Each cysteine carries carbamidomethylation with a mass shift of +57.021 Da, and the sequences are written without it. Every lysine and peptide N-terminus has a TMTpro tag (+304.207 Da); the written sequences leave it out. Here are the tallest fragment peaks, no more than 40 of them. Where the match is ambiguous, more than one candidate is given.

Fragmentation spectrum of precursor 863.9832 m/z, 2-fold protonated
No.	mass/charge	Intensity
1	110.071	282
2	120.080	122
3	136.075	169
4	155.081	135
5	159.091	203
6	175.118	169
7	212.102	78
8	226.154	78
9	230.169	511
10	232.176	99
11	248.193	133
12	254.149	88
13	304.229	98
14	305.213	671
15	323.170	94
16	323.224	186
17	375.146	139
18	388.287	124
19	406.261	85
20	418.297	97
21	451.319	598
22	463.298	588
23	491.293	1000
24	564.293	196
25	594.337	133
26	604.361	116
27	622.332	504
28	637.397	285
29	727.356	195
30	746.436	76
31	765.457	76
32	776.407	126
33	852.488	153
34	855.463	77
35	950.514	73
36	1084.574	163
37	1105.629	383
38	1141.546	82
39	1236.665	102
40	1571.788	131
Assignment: WMPGVSQWK 0.99
Modified residues: only the fixed ones
Formula: C69[13C]14H125N15[15N]4O18S
Precursor mass error: -0.2 ppm
Intensity explained: 59%
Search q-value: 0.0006
Protein: RNA cytosine C(5)-methyltransferase NSUN2 (Nsun2, Q1HFZ0)
Residues whose order the peaks leave open: P3-G4
Fragment assignments: int. PG = 155.081 | Imm-W = 159.091 | int. PGV = 254.149 | cleaved tag = 305.213 | y1 = 451.319 | a1 = 463.298 | b1 = 491.293 | a2 = 594.337 | b2 = 622.332 | y2 = 637.397 | y3 = 765.457 | b4 = 776.407 | y4 = 852.488 | parent-NH3++ = 855.463 | y7 = 1105.629 | y8 = 1236.665

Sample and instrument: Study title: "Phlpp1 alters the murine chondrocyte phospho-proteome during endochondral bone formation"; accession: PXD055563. The sample derives from Mus musculus. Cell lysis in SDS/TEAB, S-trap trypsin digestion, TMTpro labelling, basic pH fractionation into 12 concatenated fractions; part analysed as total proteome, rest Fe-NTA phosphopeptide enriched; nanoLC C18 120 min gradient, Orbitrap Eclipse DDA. Recorded for this sample: material: chondrocytes; extract: total protein (unenriched); fraction: 12. Digestion: trypsin.